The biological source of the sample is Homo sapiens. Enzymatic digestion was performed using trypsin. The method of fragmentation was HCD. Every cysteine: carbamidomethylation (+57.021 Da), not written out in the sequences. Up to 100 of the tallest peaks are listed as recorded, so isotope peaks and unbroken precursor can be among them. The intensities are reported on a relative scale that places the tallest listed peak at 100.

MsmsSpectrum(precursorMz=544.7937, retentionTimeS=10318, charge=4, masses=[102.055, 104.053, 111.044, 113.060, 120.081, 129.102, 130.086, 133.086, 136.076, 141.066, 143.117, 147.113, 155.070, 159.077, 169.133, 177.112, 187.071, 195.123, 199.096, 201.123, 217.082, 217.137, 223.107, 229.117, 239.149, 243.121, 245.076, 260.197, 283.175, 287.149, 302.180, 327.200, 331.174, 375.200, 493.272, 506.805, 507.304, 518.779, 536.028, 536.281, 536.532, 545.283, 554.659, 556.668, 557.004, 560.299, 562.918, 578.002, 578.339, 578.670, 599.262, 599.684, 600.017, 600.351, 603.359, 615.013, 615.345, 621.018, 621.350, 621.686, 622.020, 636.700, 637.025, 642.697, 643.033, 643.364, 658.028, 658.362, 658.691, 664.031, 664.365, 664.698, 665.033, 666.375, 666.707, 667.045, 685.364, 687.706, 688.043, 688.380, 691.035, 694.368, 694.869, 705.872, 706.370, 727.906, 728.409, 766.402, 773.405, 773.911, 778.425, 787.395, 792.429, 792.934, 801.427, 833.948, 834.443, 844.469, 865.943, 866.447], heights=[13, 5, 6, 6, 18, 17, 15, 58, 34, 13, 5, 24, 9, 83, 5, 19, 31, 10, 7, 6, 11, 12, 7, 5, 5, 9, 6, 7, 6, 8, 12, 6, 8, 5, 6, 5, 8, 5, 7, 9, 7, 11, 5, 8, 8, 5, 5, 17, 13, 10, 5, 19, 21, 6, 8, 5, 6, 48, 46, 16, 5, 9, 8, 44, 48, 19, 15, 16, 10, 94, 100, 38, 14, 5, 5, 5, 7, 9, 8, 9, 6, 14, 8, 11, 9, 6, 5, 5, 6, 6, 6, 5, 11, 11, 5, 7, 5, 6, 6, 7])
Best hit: DAEEAVRIAREIGYPVM(ox)IK, probability 99%
Modifications: oxidation on M17
Theoretical neutral mass: 2175.1358 Da
Mass error: +4.5 ppm
Explained intensity: 50%
Protein: Propionyl-CoA carboxylase alpha chain, mitochondrial (PCCA, P05165)
Location: 201-219
Species: Homo sapiens
Assigned peaks: {"147.113": "y1", "260.197": "y2", "603.359": "y5", "302.180": "y5++", "578.002": "y15+++", "621.018": "y16+++", "664.031": "y17+++", "687.706": "y18+++", "187.071": "b2", "705.872": "b13++", "787.395": "b14++", "129.102": "y1-H2O", "130.086": "y1-NH3", "375.200": "y6-NH3++", "159.077": "a2", "102.055": "immonium E", "104.053": "immonium M", "136.076": "immonium Y", "578.339": "y15+++ isotope", "578.670": "y15+++ 2nd isotope", "621.350": "y16+++ isotope", "621.686": "y16+++ 2nd isotope", "622.020": "y16+++ 3rd isotope", "664.365": "y17+++ isotope", "664.698": "y17+++ 2nd isotope", "665.033": "y17+++ 3rd isotope", "688.043": "y18+++ isotope", "688.380": "y18+++ 2nd isotope", "706.370": "b13++ isotope"}